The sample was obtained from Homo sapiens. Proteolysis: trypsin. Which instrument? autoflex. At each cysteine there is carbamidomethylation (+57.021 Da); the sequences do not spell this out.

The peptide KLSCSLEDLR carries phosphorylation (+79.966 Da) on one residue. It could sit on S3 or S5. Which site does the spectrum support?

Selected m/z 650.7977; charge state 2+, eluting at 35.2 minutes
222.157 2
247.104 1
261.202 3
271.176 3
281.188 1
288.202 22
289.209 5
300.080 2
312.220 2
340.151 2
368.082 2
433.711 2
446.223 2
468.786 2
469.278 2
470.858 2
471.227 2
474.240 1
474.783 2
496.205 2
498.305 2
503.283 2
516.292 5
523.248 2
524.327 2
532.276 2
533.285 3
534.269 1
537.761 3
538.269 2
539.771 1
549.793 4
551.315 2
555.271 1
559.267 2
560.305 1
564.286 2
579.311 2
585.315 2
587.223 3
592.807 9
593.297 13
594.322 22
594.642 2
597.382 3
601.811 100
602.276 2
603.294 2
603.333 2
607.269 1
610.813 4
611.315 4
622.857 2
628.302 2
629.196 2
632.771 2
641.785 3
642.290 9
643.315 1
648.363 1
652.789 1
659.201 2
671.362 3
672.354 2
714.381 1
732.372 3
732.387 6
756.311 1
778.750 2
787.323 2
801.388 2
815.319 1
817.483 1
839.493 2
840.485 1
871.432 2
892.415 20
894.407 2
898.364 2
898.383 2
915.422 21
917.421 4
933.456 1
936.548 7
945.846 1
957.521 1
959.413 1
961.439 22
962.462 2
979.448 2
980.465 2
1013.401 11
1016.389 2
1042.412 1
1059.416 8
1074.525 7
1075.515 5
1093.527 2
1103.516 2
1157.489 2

y6 at 732.387 and y7 at 892.415 will fit S3 but will not fit S5. The answer is S3, corresponding to KLS(ph)CSLEDLR.

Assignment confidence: secure, 99%
What each peak is:
m/z 271.176: y2-17
m/z 288.202: y2
m/z 532.276: y4
m/z 537.761: y9-98^2
m/z 601.811: precursor-98^2
m/z 641.785: precursor-18^2
m/z 642.290: precursor-17^2
m/z 671.362: b6-98
m/z 714.381: y6-18
m/z 732.387: y6
m/z 892.415: y7
m/z 898.383: b7
m/z 915.422: b8-98
m/z 961.439: y8-98
m/z 1013.401: b8
m/z 1059.416: y8
m/z 1074.525: y9-98